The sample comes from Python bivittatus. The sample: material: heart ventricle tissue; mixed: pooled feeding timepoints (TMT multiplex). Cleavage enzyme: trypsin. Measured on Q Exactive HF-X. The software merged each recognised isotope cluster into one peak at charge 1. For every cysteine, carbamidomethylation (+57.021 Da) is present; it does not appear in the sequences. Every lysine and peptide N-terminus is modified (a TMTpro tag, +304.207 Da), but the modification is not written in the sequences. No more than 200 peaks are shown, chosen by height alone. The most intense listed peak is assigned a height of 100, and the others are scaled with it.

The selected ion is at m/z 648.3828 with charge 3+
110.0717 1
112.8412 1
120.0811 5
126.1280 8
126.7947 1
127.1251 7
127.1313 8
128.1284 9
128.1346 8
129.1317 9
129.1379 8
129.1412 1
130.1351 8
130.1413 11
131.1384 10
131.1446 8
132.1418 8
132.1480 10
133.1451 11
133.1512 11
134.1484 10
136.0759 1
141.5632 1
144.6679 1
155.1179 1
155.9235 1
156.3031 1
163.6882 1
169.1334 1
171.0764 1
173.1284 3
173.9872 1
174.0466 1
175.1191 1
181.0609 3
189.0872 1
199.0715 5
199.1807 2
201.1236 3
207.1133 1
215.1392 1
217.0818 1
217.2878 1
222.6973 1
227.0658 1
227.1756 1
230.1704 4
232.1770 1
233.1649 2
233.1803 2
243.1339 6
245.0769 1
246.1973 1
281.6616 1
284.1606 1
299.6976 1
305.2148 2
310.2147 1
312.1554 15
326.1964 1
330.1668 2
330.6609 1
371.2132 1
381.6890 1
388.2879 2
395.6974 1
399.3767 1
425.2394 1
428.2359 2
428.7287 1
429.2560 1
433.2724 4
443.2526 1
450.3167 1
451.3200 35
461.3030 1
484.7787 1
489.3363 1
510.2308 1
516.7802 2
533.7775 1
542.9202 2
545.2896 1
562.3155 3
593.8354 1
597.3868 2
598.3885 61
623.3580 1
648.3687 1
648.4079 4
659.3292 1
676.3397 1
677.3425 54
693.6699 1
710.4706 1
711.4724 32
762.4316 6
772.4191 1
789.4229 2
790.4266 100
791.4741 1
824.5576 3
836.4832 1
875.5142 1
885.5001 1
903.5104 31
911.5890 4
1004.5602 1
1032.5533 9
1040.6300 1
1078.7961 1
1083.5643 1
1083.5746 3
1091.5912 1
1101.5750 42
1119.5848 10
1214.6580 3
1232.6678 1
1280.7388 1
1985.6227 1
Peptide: QEDIIESILFK [0.99]
Modified residues: only the fixed ones; Theoretical neutral mass: 1942.1272 Da; Mass error: -0.3 ppm; Matched intensity: 91%; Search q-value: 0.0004; Observed mass: 1942.127 Da; Stretches of unproven order: none
Ion assignments:
- y1, 451.3200
- y2, 598.3885
- y2²⁺, 299.6976
- y3, 711.4724
- y4, 824.5576
- y5, 911.5890
- y6, 1040.6300
- b1, 433.2724
- b2, 562.3155
- b3, 677.3425
- b4, 790.4266
- b5, 903.5104
- b6, 1032.5533
- b7, 1119.5848
- b8, 1232.6678
- b2-NH3, 545.2896
- b3-H2O, 659.3292
- b4-H2O, 772.4191
- b5-H2O, 885.5001
- b7-H2O, 1101.5750
- b8-H2O, 1214.6580
- a4, 762.4316
- a5, 875.5142
- a6, 1004.5602
- a7, 1091.5912
- int. SI-CO, 173.1284
- int. ES-CO, 189.0872
- int. ES-H2O, 199.0715
- int. II-CO, 199.1807
- int. SI, 201.1236
- int. IE-CO, 215.1392
- int. ES, 217.0818
- int. ED-H2O, 227.0658
- int. II, 227.1756
- int. IE, 243.1339
- int. ED, 245.0769
- int. IES-H2O, 312.1554
- int. IES, 330.1668
- int. IIES, 443.2526
- immonium F, 120.0811
- tag ion, 305.2148
- tag reporter, 126.1280
- tag reporter, 127.1251
- tag reporter, 127.1313
- tag reporter, 128.1284
- tag reporter, 128.1346
- tag reporter, 129.1317
- tag reporter, 129.1379
- tag reporter, 129.1412
- tag reporter, 130.1351
- tag reporter, 130.1413
- tag reporter, 131.1384
- tag reporter, 131.1446
- tag reporter, 132.1418
- tag reporter, 132.1480
- tag reporter, 133.1451
- tag reporter, 133.1512
- tag reporter, 134.1484